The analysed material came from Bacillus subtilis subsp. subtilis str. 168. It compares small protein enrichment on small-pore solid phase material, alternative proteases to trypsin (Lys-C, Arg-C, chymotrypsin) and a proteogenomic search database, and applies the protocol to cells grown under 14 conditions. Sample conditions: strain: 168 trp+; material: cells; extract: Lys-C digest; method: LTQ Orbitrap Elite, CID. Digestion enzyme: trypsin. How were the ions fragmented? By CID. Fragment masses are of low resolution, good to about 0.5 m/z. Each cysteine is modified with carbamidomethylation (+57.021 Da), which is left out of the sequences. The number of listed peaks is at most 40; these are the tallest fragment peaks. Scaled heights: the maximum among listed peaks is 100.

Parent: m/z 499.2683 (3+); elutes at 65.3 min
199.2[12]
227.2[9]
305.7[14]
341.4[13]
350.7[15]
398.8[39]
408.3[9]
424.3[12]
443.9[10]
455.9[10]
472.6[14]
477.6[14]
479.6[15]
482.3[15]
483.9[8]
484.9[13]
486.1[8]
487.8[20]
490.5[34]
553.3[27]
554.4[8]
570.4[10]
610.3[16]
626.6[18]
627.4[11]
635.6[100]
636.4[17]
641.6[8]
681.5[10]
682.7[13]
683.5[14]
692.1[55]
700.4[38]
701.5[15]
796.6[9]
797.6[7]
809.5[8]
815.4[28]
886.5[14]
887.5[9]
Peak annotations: y3 +NYK = 424.3, y4 +E = 553.3, y5 +F = 700.4, y5²⁺ = 350.7, y6 +D = 815.4, y6²⁺ = 408.3, y7 +A = 886.5, y7²⁺ = 443.9, y10²⁺ +RVQ = 635.6, y11²⁺ +L = 692.1, b2 +LL = 227.2, b4 +RV = 482.3, b5 +Q = 610.3, b5²⁺ = 305.7, b6 +A = 681.5, b6²⁺ = 341.4, b7 +D = 796.6, b7²⁺ = 398.8, b8²⁺ +F = 472.6, a2 = 199.2, y4 iso1 = 554.4, y5 iso1 = 701.5, y7 iso1 = 887.5
Putative peptide: LLRVQADFENYK 99%
Molecular formula: C68H106N18O20
Calculated mass: 1494.7831 Da
Share of listed intensity explained: 68%
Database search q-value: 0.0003
Protein's organism: Bacillus subtilis
Neutral mass: 1494.783 Da